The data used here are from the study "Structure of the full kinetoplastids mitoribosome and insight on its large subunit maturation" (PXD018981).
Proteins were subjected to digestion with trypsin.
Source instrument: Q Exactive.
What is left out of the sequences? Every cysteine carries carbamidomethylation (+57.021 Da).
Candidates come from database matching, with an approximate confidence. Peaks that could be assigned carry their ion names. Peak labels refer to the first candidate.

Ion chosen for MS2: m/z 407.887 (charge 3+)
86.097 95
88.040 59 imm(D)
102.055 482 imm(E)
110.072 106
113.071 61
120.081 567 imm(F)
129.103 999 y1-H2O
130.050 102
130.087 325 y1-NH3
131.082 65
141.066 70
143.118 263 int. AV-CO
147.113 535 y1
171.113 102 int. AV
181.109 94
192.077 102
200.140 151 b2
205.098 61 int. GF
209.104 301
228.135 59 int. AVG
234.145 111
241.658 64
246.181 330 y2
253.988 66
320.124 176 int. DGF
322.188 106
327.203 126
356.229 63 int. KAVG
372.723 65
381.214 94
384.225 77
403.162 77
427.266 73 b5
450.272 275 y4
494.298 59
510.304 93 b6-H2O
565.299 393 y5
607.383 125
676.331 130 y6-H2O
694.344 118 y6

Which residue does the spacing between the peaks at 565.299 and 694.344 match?
The residue matching the gap of 129.045 is glutamate (E), residue mass 129.043.

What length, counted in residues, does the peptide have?
12 residues.

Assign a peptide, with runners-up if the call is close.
{"AKAVGTEDGFVK": "near certain"}
Probably co-isolated: AHIIFSK (2+), giving b2 (209.10), y2 (234.15), b3 (322.19), y3 (381.21), y4 (494.30), y5 (607.38)